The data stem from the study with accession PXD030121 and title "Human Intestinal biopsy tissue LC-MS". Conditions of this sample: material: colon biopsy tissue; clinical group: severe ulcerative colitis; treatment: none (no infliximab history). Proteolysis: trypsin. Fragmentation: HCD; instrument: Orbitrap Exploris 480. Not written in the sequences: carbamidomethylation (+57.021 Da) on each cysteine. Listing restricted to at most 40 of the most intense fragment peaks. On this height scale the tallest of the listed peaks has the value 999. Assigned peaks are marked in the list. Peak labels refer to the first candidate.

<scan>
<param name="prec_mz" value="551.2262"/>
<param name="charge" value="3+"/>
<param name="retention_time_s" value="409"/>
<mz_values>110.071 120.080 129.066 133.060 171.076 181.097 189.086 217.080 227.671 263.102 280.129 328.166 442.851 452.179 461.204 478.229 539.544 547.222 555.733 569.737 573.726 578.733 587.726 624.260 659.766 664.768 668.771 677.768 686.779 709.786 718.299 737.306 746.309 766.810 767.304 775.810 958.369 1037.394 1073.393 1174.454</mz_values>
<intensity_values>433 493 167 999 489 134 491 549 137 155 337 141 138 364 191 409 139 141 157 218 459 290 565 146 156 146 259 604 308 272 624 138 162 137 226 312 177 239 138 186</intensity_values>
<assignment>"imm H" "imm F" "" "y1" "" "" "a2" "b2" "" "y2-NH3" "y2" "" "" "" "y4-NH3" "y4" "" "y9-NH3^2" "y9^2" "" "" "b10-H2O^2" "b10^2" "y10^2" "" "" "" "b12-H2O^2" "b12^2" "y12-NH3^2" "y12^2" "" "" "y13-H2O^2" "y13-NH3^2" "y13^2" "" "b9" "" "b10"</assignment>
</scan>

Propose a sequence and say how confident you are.
1. TDTSHHDQDHPTFN | 0.99